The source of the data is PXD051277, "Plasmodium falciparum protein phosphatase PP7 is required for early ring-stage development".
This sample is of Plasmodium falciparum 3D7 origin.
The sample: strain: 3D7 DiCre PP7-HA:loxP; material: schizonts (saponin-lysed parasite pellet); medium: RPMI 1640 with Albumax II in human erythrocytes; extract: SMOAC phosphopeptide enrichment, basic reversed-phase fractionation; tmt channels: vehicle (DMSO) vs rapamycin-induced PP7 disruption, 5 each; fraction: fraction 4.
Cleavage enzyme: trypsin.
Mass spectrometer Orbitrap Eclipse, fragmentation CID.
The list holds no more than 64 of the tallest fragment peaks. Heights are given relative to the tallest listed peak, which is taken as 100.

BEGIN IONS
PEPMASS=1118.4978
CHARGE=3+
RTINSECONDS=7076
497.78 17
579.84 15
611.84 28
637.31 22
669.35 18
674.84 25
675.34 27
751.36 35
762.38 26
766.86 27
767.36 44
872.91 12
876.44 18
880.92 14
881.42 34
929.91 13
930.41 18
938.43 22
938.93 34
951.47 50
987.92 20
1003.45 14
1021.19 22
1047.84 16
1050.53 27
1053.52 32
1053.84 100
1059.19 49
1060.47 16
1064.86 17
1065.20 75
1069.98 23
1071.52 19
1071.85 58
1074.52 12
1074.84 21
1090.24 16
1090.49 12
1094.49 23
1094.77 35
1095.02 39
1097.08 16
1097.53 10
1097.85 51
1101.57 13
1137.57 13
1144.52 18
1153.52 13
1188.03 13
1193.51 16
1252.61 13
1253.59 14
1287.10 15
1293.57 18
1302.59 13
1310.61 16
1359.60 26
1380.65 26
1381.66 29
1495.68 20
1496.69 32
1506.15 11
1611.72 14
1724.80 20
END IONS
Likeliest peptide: (+229.16)-DRNVEINYDS(+79.97)DIDDENSVSINPSMFR
Probability correct: 90%
Alternative assignments: nothing close
Modifications: a TMT 6/10/11-plex tag on the N-terminus and phosphorylation on S10
Formula: C134[13C]4H215N37[15N]O55PS
Calculated mass: 3352.4758 Da
Matched intensity: 31%
Cleavages seen: 8 of 25
Protein's organism: Plasmodium falciparum
Neutral mass: 3352.472 Da
Identified fragments: 637.31 [y5], 751.36 [y6 +N], 951.47 [y8 +SI], 1050.53 [y9 +V], 1137.57 [y10 +S], 1380.65 [y12 +EN], 1495.68 [y13 +D], 674.84 [b9(2+)], 929.91 [b13(2+)], 766.86 [b11-H3PO4(2+)], 880.92 [b13-H3PO4(2+)], 938.43 [b14-H3PO4(2+)], 1293.57 [b20-NH3(2+)], 675.34 [b9(2+)+i], 767.36 [b11-H3PO4(2+)+i], 930.41 [b13(2+)+i], 938.93 [b14-H3PO4(2+)+i], 1381.66 [y12+i], 1496.69 [y13+i]